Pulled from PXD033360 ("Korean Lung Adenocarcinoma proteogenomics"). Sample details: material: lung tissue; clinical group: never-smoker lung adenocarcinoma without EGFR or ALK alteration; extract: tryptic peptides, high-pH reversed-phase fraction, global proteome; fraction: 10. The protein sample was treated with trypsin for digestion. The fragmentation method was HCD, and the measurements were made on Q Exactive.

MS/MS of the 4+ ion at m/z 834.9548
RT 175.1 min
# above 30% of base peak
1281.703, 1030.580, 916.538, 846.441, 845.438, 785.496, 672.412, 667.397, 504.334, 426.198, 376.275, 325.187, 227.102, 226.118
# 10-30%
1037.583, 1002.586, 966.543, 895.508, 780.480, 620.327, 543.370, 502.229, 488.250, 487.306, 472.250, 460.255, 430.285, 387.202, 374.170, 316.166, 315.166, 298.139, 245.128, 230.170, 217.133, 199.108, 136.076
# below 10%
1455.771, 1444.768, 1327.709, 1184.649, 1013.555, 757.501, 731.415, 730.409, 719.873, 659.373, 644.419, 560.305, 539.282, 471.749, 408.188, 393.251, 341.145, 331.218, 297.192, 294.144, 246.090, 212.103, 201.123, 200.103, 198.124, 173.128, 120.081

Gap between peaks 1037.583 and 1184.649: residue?
The gap equals 147.066 and corresponds to phenylalanine (F), which has a residue mass of 147.068.

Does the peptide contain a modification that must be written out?
Yes. Modification entry: a TMT 6/10/11-plex tag on the N-terminus and a TMT 6/10/11-plex tag on K25.

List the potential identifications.
[TMT6plex]-TVLELMNPEAQLPQVYPFAADLYQK[TMT6plex] (99%)

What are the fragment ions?
120.081 = F immonium | 136.076 = Y immonium | 198.124 = internal PQ-CO | 199.108 = internal PE-CO | 200.103 = internal AQ | 212.103 = internal NP | 217.133 = internal PF-CO | 226.118 = internal PQ | 227.102 = internal PE | 230.170 = tag ion | 245.128 = internal PF | 246.090 = internal MN | 298.139 = internal PEA | 316.166 = internal PFA | 325.187 = internal PQV | 331.218 = b1 | 341.145 = internal NPE | 376.275 = y1 | 387.202 = internal PFAA | 408.188 = internal YPF | 426.198 = internal PEAQ | 430.285 = b2 | 487.306 = y2-NH3 | 488.250 = internal PQVY | 502.229 = internal PFAAD | 504.334 = y2 | 539.282 = internal PEAQL | 543.370 = b3 | 644.419 = a4 | 667.397 = y3 | 672.412 = b4 | 757.501 = a5 | 780.480 = y4 | 785.496 = b5 | 895.508 = y5 | 916.538 = b6 | 966.543 = y6 | 1002.586 = a7 | 1013.555 = b7-NH3 | 1030.580 = b7 | 1037.583 = y7 | 1184.649 = y8 | 1281.703 = y9 | 1327.709 = b10 | 1444.768 = y10 | 1455.771 = b11

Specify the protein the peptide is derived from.
Ras GTPase-activating-like protein IQGAP1 (IQGAP1, P46940), residues 407 to 431.

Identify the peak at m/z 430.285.
m/z 430.285 = b2; the first 2 residues (TV), charge 1+.